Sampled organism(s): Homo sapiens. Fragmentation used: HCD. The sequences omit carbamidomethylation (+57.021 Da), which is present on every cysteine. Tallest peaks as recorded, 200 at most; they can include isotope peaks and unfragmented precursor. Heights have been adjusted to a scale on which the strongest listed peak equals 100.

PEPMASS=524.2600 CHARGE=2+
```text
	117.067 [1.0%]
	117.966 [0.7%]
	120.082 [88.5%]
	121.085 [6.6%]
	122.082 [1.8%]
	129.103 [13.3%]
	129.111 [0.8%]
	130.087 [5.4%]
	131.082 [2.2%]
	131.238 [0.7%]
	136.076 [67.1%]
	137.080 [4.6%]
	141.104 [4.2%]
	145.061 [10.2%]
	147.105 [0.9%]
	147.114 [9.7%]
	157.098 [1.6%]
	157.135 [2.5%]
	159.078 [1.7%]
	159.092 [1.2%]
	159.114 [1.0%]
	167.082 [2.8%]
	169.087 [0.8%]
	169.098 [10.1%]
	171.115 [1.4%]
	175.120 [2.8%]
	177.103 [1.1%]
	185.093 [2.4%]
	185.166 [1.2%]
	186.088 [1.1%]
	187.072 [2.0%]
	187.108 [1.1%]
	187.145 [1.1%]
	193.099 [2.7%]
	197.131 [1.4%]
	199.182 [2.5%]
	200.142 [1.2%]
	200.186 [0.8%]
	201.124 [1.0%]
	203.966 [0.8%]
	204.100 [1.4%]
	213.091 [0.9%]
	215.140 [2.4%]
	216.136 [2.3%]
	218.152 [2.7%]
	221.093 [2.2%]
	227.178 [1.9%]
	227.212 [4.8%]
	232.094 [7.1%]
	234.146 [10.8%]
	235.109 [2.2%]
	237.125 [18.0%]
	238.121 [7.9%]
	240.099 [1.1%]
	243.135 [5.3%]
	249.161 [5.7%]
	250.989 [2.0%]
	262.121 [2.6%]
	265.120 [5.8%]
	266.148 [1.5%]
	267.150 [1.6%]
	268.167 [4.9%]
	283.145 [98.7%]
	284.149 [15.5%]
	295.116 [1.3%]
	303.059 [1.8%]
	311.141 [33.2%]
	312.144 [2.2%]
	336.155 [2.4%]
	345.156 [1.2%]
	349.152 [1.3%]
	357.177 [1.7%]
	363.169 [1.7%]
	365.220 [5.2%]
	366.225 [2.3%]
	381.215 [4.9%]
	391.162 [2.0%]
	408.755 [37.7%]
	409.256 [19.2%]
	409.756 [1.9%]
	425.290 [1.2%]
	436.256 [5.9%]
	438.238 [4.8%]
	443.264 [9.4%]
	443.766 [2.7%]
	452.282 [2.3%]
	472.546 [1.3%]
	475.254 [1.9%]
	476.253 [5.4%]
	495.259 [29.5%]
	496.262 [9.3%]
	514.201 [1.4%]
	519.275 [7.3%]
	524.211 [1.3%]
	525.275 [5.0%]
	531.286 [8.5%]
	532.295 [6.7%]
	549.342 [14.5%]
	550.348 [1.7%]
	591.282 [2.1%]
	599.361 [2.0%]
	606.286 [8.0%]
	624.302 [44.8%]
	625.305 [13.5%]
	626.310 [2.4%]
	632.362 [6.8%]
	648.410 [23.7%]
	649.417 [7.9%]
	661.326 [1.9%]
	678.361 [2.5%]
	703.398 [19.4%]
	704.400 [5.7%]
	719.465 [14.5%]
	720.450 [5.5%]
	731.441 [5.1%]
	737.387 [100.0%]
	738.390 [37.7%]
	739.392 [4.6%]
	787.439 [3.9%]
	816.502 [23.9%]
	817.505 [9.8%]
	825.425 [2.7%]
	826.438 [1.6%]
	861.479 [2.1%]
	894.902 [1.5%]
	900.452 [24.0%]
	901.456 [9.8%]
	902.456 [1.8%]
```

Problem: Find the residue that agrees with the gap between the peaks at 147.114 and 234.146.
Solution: Difference 87.032, in line with serine (S) (residue mass 87.032).

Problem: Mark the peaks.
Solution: {"147.114": "y1", "234.146": "y2", "381.215": "y3", "438.238": "y4", "495.259": "y5", "624.302": "y6", "737.387": "y7", "900.452": "y8", "311.141": "b2", "129.103": "y1-H2O", "130.087": "y1-NH3", "216.136": "y2-H2O", "606.286": "y6-H2O", "283.145": "a2", "159.078": "EG-CO internal", "187.072": "EG internal", "215.140": "LE-CO internal", "235.109": "FS internal", "243.135": "LE internal", "262.121": "GGF internal", "349.152": "GGFS internal", "357.177": "LEGG internal", "391.162": "EGGF internal", "120.082": "F immonium", "136.076": "Y immonium", "121.085": "F immonium M+1", "137.080": "Y immonium M+1", "284.149": "a2 M+1", "312.144": "b2 M+1", "496.262": "y5 M+1", "625.305": "y6 M+1", "626.310": "y6 M+2", "738.390": "y7 M+1", "739.392": "y7 M+2", "901.456": "y8 M+1", "902.456": "y8 M+2"}

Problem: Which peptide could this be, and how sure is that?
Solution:
1) FYLEGGFSK [probable]